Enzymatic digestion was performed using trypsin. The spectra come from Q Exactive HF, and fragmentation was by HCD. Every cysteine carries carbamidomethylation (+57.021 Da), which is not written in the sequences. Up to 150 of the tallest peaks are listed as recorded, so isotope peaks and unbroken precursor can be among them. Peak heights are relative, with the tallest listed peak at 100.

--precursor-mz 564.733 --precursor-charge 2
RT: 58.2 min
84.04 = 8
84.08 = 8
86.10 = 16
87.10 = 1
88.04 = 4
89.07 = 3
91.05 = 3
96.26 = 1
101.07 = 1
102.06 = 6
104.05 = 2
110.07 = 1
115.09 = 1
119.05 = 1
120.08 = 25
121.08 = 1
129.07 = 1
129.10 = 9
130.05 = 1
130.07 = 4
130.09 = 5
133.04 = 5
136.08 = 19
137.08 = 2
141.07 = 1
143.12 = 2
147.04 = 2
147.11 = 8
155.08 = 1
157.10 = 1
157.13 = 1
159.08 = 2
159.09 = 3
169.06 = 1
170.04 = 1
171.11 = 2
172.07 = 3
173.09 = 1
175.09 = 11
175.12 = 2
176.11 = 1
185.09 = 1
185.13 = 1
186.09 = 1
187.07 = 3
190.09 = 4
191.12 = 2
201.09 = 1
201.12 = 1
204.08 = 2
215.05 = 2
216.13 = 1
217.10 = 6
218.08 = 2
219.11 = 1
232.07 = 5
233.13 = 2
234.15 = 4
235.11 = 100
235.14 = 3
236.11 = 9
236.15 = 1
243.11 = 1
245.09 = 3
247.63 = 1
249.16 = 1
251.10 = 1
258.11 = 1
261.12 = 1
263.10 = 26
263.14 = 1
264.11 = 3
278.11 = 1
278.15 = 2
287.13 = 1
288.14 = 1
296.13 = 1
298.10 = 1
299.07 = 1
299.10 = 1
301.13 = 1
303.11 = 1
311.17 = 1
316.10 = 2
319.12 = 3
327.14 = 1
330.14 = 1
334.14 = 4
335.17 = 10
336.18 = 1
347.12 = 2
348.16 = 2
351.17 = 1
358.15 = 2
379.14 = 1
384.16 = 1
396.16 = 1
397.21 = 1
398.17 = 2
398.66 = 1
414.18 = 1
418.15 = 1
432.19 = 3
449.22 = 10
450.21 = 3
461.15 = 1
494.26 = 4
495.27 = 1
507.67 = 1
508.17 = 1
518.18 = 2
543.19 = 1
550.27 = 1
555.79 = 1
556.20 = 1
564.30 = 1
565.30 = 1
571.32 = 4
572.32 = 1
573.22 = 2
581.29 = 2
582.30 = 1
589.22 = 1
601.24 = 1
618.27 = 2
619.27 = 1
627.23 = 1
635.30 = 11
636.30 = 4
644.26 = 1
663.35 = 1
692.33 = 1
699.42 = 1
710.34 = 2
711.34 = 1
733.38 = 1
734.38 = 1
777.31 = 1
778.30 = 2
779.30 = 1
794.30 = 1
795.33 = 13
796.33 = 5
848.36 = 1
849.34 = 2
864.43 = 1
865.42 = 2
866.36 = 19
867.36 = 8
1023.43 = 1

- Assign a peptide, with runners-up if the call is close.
  DFACWNGMK
Certainty: confident, 99%

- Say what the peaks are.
  84.08 -> immonium K-NH3; 88.04 -> a1; 104.05 -> immonium M; 120.08 -> immonium F; 121.08 -> immonium F M+1; 129.10 -> y1-H2O; 130.09 -> y1-NH3; 133.04 -> immonium C(cam); 147.11 -> y1; 159.09 -> immonium W; 191.12 -> int(FA-CO); 204.08 -> int(AC-CO); 219.11 -> int(FA); 232.07 -> int(AC); 235.11 -> a2; 236.11 -> a2 M+1; 245.09 -> b2-H2O; 263.10 -> b2; 264.11 -> b2 M+1; 278.15 -> y2; 301.13 -> int(WN); 303.11 -> int(NGM); 319.12 -> int(CW-CO); 334.14 -> b3; 335.17 -> y3; 336.18 -> y3 M+1; 347.12 -> int(CW); 358.15 -> int(WNG); 379.14 -> int(FAC); 398.17 -> y6++; 398.66 -> y6++ M+1; 418.15 -> int(ACW); 432.19 -> y4-NH3; 449.22 -> y4; 518.18 -> int(CWNG); 618.27 -> y5-NH3; 619.27 -> y5-NH3 M+1; 635.30 -> y5; 636.30 -> y5 M+1; 778.30 -> y6-NH3; 779.30 -> y6-NH3 M+1; 795.33 -> y6; 796.33 -> y6 M+1; 849.34 -> y7-NH3; 866.36 -> y7; 867.36 -> y7 M+1

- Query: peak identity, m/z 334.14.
  m/z 334.14 corresponds to b3, i.e. the first 3 residues (DFA), charge 1+.

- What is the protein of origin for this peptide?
  Fructan beta-(2,6)-fructosidase (sacC, D8DUL1), residues 126 to 134.

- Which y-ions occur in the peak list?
  y1, y2, y3, y4, y5, y6 and y7.